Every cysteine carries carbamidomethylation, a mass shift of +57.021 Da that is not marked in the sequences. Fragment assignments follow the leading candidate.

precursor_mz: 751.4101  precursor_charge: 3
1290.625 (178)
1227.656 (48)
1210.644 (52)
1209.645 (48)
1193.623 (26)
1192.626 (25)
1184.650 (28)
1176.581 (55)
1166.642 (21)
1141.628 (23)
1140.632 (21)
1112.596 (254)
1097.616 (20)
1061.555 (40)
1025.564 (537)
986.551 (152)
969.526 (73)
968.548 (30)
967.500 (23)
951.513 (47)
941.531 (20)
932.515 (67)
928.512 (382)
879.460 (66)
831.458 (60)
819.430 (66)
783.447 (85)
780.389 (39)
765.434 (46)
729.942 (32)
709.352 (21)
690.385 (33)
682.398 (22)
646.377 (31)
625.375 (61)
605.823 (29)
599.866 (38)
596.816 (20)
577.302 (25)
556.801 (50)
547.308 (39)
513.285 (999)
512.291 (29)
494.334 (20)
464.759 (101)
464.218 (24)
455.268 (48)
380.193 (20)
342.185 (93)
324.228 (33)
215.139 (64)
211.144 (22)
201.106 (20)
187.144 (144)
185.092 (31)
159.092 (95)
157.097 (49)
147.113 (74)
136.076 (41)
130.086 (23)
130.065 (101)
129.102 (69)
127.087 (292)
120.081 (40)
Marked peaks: 147.113 (y1); 547.308 (y5); 646.377 (y6); 831.458 (y8); 928.512 (y9); 464.759 (y9^2+); 1025.564 (y10); 513.285 (y10^2+); 1112.596 (y11); 556.801 (y11^2+); 342.185 (b3); 455.268 (b4); 512.291 (b5); 625.375 (b6); 682.398 (b7); 783.447 (b8); 969.526 (b9); 1140.632 (b10); 1227.656 (b11); 129.102 (y1-H2O); 130.086 (y1-NH3); 765.434 (b8-H2O); 951.513 (b9-H2O); 1209.645 (b11-H2O); 605.823 (b11-NH3^2+); 201.106 (a2); 941.531 (a9); 157.097 (int(SP-CO)); 185.092 (int(SP)); 211.144 (int(PI)); 324.228 (int(PIL)); 380.193 (int(PPGQ)); 494.334 (int(PILGL)); 159.092 (imm(W)); 1141.628 (b10 isotope); 1210.644 (b11-H2O isotope)
Peptide call: MPILGLGTWK[Carbamyl]SPPGQVTEAVK
Assignment confidence: high
Modified residues: carbamylation on K10
Theoretical neutral mass: 2251.2035 Da
Intensity explained: 68%
Protein match: Aldo-keto reductase family 1 member B1 (AKR1B1, P15121)
Precursor neutral mass: 2251.208 Da
Residues the ladder does not order: M1-I3, G14-Q15, T17-V20

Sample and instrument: The sample analysed here came from Homo sapiens. The sample: clinical group: histologically normal; time: adult; material: adrenal gland; extract: SDS-PAGE gel protein fractionation; method: gel fractionation, LTQ Orbitrap Velos; fraction: 11. The peptides result from digestion with trypsin. MS/MS fragmentation: HCD.